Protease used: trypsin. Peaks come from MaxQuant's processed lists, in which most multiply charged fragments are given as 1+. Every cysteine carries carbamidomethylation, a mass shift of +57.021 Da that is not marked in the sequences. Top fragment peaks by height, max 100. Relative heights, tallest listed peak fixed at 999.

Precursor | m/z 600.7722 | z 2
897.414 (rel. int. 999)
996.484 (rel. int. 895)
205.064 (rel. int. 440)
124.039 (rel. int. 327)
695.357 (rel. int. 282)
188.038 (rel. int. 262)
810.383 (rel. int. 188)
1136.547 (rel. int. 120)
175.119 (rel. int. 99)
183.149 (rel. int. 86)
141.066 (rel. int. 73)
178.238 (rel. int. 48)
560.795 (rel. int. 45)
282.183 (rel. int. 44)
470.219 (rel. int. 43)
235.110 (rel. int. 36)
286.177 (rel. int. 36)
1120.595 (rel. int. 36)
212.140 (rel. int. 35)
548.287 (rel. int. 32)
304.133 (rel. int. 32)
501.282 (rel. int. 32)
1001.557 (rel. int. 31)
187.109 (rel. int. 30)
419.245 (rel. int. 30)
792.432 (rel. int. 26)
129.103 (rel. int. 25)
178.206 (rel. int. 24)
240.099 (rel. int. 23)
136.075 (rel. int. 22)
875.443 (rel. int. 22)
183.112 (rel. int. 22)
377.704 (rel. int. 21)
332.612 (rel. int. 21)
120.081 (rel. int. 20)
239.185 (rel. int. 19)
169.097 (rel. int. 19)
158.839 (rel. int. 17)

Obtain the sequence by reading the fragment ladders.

At charge 2+, a precursor m/z of 600.7722 gives a neutral mass of 1199.530 Da.

Starting from water plus a proton (19.018), the y series reads from the C-terminus:
y1 175.119: +156.101 = R
y3 419.245: +244.126 = a gap that fits F + P, or L/I + M (order open)
y4 548.287: +129.042 = E
y5 695.357: +147.070 = F
y6 810.383: +115.026 = D
y7 897.414: +87.031 = S
y8 996.484: +99.070 = V
MH+ minus the last y ion: 204.05 = a gap that fits G + M(+15.99) (order open)

b series read N-terminus first; origin at a proton (1.007):
b2 205.064: +204.057 = a gap that fits G + M(+15.99) (order open)
b3 304.133: +99.069 = V

What the steps support is {204.057}VSDFE{244.126}R; they leave the rest open.

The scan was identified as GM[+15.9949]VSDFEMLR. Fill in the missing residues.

- GM[+15.9949]: calculated 204.057, observed 204.057
- ML: calculated 244.125, observed 244.126
Total: 1199.531 Da calculated, 1199.530 Da from the precursor.

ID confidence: high, 99%
Fragment assignments: y7 = 897.414; y8 = 996.484; b2 = 205.064; y5 = 695.357; y6 = 810.383; y1 = 175.119; b2-CH4SO = 141.066; y4 = 548.287; b3 = 304.133; int. VS = 187.109; y3 = 419.245; immonium F = 120.081; int. VS-H2O = 169.097